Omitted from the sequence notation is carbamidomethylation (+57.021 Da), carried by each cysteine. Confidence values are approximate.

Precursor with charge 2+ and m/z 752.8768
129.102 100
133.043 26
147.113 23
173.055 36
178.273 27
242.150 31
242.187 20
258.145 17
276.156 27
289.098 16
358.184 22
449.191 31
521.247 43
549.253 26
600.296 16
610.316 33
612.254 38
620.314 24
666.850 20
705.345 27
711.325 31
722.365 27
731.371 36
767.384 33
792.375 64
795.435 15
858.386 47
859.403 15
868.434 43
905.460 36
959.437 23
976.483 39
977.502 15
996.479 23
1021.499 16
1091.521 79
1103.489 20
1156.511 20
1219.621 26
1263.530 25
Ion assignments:
147.113,y1
276.156,y2
549.253,y5
705.345,y7
792.375,y8
905.460,y9
976.483,y10
1091.521,y11
1219.621,y12
610.316,y12²⁺
666.850,y13²⁺
173.055,b1
600.296,b5
129.102,y1-H2O
258.145,a2
Best match: [+43.0058]-EIKDAISGVGTDEK
Probability: 85%
Close rivals: something else (prob. 15%)
Modified residues: carbamylation on the N-terminus | Molecular formula: C62H105N17O26 | Calculated monoisotopic mass: 1503.7417 Da | Explained intensity: 46% | Backbone bonds with an ion: 10 of 13 | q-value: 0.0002 | Precursor neutral mass: 1503.739 Da | Residues whose order the peaks leave open: G8-V9, G10-D12

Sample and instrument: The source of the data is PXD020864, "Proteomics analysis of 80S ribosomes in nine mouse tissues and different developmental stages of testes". Sample from Mus musculus. Experimental condition: material: kidney; time: adult; extract: 80S ribosome (monosome) proteins. Protease used: trypsin. Mass spectrometer Orbitrap Fusion Lumos, fragmentation HCD.